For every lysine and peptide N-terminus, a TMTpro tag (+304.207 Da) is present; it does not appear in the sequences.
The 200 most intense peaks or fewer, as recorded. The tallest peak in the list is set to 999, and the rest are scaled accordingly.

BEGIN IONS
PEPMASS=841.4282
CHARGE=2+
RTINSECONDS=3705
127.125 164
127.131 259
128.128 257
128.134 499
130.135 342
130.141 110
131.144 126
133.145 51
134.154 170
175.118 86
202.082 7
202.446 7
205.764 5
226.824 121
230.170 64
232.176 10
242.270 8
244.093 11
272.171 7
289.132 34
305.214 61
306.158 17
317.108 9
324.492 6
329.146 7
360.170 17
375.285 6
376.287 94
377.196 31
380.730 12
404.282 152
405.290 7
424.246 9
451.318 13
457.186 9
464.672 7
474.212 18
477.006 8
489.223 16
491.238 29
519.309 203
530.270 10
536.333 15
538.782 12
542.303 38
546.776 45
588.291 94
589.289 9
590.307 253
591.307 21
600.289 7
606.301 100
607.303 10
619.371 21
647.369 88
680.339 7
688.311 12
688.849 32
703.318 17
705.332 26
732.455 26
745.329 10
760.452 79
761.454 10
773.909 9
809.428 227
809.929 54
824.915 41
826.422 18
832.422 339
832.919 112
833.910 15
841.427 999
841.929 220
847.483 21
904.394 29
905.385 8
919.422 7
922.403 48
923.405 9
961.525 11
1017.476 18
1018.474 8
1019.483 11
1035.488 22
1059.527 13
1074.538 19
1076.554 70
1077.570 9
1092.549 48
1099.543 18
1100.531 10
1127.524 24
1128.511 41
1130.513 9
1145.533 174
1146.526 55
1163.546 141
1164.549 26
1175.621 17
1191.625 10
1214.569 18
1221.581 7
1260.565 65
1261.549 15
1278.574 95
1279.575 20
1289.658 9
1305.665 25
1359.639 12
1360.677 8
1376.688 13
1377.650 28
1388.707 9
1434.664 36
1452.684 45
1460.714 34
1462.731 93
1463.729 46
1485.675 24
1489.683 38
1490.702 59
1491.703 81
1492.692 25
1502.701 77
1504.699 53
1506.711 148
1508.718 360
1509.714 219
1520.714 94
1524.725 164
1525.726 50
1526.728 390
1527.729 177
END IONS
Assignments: {"175.118": "y1 +R", "606.301": "y5", "922.403": "y8 +SND", "1035.488": "y9 +L", "1163.546": "y10 +Q", "1278.574": "y11 +D", "404.282": "b1 +V", "519.309": "b2 +D", "647.369": "b3 +Q", "760.452": "b4 +L", "847.483": "b5 +S", "961.525": "b6 +N", "1076.554": "b7 +D", "1175.621": "b8 +V", "1289.658": "b9 +N", "489.223": "y4-H2O", "542.303": "y5-CH4SO", "703.318": "y6-H2O", "904.394": "y8-H2O", "905.385": "y8-NH3", "1017.476": "y9-H2O", "1099.543": "y10-CH4SO", "1145.533": "y10-H2O", "1214.569": "y11-CH4SO", "1260.565": "y11-H2O", "1261.549": "y11-NH3", "1059.527": "b7-NH3", "1490.702": "b11-NH3", "376.287": "a1", "619.371": "a3", "732.455": "a4", "809.428": "p-CH4SO^2+", "832.422": "p-H2O^2+", "841.427": "p^2+", "317.108": "internal SND", "329.146": "internal NDV", "305.214": "whole tag", "127.125": "reporter", "127.131": "reporter", "128.128": "reporter", "128.134": "reporter", "130.135": "reporter", "130.141": "reporter", "131.144": "reporter", "133.145": "reporter", "134.154": "reporter", "405.290": "b1 isotope", "607.303": "y5 isotope", "761.454": "b4 isotope", "809.929": "p-CH4SO^2+ isotope", "832.919": "p-H2O^2+ isotope", "841.929": "p^2+ isotope", "923.405": "y8 isotope", "1018.474": "y9-H2O isotope", "1164.549": "y10 isotope", "1279.575": "y11 isotope", "1491.703": "b11-NH3 isotope"}
Assignment: VDQLSNDVNAM[+15.9949]R - very high
Matched intensity: 63% | Bond coverage: 10 of 11 | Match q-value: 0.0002 | Precursor neutral mass: 1680.842 Da | Residues the ladder does not order: A10-M11

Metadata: The proteins were cleaved with trypsin. Source instrument: Orbitrap Fusion Lumos.